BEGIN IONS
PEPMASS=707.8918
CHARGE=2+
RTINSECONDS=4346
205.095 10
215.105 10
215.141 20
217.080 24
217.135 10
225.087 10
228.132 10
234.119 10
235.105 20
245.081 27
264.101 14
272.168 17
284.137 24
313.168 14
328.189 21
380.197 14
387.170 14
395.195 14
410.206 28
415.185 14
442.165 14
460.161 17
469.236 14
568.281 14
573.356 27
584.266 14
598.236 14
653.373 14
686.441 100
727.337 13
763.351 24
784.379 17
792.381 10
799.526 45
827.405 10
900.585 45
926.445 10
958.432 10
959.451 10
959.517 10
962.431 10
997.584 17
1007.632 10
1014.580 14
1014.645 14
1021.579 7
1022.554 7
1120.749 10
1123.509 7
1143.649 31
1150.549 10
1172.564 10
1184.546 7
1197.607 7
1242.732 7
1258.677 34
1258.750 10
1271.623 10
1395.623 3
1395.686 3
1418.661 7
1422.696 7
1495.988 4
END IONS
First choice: GVDENTIIDVLVK (prob. 99%)
Error: -1.7 ppm | Matched intensity: 33% | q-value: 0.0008 | Observed mass: 1413.769 Da | Residues the ladder does not order: G1-V2, E4-N5, D9-K13
Explained peaks: 573.356 (y5); 686.441 (y6); 799.526 (y7); 900.585 (y8); 1143.649 (y10); 1258.677 (y11); 997.584 (y9-NH3); 598.236 (b6-H2O); 460.161 (int(DENT))

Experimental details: Origin (species): Oncorhynchus mykiss. Rainbow trout were bath-exposed to Yersinia ruckeri biotype 1 (CSF007-82) or biotype 2 (A7959-11), or mock-exposed to sterile broth, and the posterior intestinal mucosa was sampled to profile proteome changes. Pools of three fish form three biological replicates per group; these runs are the information-dependent acquisition runs at 3 days post exposure. Recorded for this sample: material: posterior intestinal mucosa; treatment: Yersinia ruckeri biotype 1 (CSF007-82) bath exposure; time: 3 days post exposure; extract: FASP tryptic digest. Cleaved with trypsin. For these measurements the instrument was TripleTOF 5600.